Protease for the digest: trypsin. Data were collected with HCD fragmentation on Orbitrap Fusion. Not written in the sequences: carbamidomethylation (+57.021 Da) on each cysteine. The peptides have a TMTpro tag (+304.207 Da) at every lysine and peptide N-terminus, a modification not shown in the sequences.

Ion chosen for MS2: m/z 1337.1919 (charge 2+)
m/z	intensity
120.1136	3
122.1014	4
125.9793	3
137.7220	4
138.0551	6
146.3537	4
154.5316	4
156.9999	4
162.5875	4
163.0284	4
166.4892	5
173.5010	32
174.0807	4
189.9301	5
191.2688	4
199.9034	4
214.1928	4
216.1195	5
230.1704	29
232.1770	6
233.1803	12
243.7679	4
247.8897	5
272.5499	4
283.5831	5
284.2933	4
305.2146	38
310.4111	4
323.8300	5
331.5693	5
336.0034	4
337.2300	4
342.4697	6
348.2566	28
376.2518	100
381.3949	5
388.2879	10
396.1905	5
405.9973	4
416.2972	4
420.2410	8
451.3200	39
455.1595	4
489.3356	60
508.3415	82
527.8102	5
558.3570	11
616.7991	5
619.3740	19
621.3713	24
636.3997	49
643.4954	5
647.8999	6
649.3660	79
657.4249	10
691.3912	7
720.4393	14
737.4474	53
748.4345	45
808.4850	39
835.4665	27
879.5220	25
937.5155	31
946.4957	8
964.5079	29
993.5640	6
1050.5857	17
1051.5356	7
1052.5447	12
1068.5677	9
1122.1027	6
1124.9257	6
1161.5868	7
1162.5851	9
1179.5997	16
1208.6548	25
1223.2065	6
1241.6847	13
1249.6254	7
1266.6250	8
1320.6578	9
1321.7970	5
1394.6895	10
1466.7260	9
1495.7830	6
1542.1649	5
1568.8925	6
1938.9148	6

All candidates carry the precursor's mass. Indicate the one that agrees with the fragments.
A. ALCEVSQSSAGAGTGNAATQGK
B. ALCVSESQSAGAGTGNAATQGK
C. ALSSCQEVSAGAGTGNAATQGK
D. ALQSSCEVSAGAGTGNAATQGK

B, ALCVSESQSAGAGTGNAATQGK. Per candidate, the matched b and y ions number 16 for A, 19 for B, 14 for C and 14 for D.

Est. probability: 0.99
Labelled peaks: 305.21 intact tag | 348.26 a1 | 376.25 b1 | 451.32 y1 | 489.34 b2 | 508.34 y2 | 619.37 y3-NH3 | 621.37 a3 | 636.40 y3 | 649.37 b3 | 720.44 a4 | 737.45 y4 | 748.43 b4 | 808.49 y5 | 835.47 b5 | 879.52 y6 | 946.50 b6-H2O | 964.51 b6 | 993.56 y7 | 1050.59 y8 | 1051.54 b7 | 1161.59 b8-H2O | 1162.59 b8-H2O iso1 | 1179.60 b8 | 1208.65 y10 | 1266.63 b9 | 1394.69 b11